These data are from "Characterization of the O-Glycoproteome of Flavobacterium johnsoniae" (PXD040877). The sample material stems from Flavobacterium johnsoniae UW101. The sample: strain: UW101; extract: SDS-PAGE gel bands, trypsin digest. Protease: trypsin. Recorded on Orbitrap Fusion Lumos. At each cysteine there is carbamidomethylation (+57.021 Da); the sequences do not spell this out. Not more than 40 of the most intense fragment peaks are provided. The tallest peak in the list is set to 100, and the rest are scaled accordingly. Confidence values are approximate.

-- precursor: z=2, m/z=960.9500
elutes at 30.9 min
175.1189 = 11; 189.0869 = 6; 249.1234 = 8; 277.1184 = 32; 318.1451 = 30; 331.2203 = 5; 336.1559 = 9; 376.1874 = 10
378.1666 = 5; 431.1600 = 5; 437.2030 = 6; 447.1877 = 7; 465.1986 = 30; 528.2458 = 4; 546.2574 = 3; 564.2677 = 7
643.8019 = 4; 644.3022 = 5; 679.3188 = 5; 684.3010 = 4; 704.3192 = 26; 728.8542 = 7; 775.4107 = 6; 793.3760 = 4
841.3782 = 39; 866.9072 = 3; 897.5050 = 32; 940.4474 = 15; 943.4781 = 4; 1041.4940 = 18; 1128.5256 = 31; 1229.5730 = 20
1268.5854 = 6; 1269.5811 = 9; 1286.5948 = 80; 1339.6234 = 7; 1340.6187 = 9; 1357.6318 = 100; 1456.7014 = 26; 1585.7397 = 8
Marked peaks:
175.1189  y1
189.0869  b2
249.1234  int(TF)
277.1184  int(FE)
318.1451  b3-H2O
336.1559  b3
376.1874  int(FEV)
378.1666  int(TFE)
437.2030  a4
447.1877  b4-H2O
465.1986  b4
546.2574  b5-H2O
564.2677  b5
643.8019  y11^2+
644.3022  y11^2+ iso1
679.3188  y12^2+
704.3192  y5
728.8542  y13^2+
793.3760  b8
841.3782  y6
866.9072  y15^2+
940.4474  y7
1041.4940  y8
1128.5256  y9
1229.5730  y10
1268.5854  y11-H2O
1269.5811  y11-H2O iso1
1286.5948  y11
1339.6234  y12-H2O
1340.6187  y12-H2O iso1
1357.6318  y12
1456.7014  y13
1585.7397  y14
Suggested sequence: STFEVAGTSTVHD(-h2o)WVM(ox)R
Confidence: tentative, 60%
Other possibilities: STFEVAGTSTVHD(-h2o)W(ox)VMR - speculative, 25%
Precursor neutral mass: 1919.885 Da